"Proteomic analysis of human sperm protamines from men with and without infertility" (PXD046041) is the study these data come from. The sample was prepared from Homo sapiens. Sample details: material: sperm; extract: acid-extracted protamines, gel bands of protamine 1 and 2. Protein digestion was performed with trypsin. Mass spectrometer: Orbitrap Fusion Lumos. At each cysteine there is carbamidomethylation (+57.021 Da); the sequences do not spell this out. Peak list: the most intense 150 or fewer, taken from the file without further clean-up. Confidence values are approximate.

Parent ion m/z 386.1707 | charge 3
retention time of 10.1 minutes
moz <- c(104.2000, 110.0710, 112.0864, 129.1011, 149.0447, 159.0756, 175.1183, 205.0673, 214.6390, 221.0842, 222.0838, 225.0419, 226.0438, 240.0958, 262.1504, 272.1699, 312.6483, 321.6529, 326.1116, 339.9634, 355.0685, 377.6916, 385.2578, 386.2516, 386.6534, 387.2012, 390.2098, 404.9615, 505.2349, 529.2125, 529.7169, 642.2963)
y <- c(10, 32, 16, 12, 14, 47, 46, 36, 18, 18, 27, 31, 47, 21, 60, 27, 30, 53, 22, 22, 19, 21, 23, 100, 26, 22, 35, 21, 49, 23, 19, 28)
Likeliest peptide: VDANDHDQSR, probability 99%
Formula: C44H69N17O20
Precursor mass error: -0.2 ppm
Bond coverage: 6 of 9
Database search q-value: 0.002
Precursor neutral mass: 1155.490 Da
Order taken from the database: D2-D5
Annotated peaks:
ion	m/z
y1+	175.1183
y2+	262.1504
y3+	390.2098
y4+	505.2349
y5+	642.2963
y5++	321.6529
y9++	529.2125
y5-H2O++	312.6483
imm(H)	110.0710
imm(R-NH3)	112.0864
y9++ isotope	529.7169